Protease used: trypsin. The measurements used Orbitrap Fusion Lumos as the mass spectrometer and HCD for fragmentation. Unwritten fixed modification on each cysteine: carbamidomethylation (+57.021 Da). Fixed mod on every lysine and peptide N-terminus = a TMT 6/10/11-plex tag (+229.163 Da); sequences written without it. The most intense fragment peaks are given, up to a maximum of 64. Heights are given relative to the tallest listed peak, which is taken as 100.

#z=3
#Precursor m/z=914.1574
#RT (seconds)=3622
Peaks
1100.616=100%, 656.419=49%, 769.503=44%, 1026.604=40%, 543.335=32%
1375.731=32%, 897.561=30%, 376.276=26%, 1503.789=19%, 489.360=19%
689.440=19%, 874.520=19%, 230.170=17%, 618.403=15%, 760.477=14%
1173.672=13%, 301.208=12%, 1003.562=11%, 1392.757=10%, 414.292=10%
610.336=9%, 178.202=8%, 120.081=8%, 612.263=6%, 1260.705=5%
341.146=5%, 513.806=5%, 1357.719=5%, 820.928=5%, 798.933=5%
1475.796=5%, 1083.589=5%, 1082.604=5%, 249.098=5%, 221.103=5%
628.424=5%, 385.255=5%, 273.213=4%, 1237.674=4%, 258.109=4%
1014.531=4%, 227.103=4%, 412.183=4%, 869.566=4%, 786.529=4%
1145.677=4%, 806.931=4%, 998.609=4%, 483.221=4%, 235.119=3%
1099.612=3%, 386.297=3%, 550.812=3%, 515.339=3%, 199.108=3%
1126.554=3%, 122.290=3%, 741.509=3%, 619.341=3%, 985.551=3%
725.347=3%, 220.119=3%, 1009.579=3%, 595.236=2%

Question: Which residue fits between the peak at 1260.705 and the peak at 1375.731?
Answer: For a gap of 115.026, the match is aspartate (D), with residue mass 115.027.

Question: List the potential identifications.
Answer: AIELLQEFSDQHPENAAEIK 99%

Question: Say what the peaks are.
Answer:
120.081	imm. F
199.108	internal-PE-28
227.103	internal-PE
230.170	whole tag
235.119	internal-HP
258.109	internal-QE
273.213	a(1)
301.208	b(1)
341.146	internal-PEN
376.276	y(1)
386.297	a(2)
412.183	internal-PENA
414.292	b(2)
483.221	internal-PENAA
489.360	y(2)
515.339	a(3)
543.335	b(3)
550.812	y(8)^2
610.336	y(9)-18^2
612.263	internal-PENAAE
618.403	y(3)
619.341	y(9)^2
628.424	a(4)
656.419	b(4)
689.440	y(4)
741.509	a(5)
760.477	y(5)
769.503	b(5)
820.928	b(12)^2
869.566	a(6)
874.520	y(6)
897.561	b(6)
985.551	y(7)-18
998.609	a(7)
1003.562	y(7)
1009.579	b(7)-17
1026.604	b(7)
1082.604	y(8)-18
1083.589	y(8)-17
1100.616	y(8)
1126.554	b(18)^2
1145.677	a(8)
1173.672	b(8)
1237.674	y(9)
1260.705	b(9)
1357.719	b(10)-18
1375.731	b(10)
1475.796	a(11)
1503.789	b(11)

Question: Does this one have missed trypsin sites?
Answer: None were missed.

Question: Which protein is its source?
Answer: Signal recognition particle subunit SRP72 (Srp72, F8VQC1), residues 357 to 376.

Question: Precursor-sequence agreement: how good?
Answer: +0.7 ppm, based on a calculated m/z of 914.1568.

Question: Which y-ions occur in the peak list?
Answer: y1, y2, y3, y4, y5, y6, y7, y8 and y9.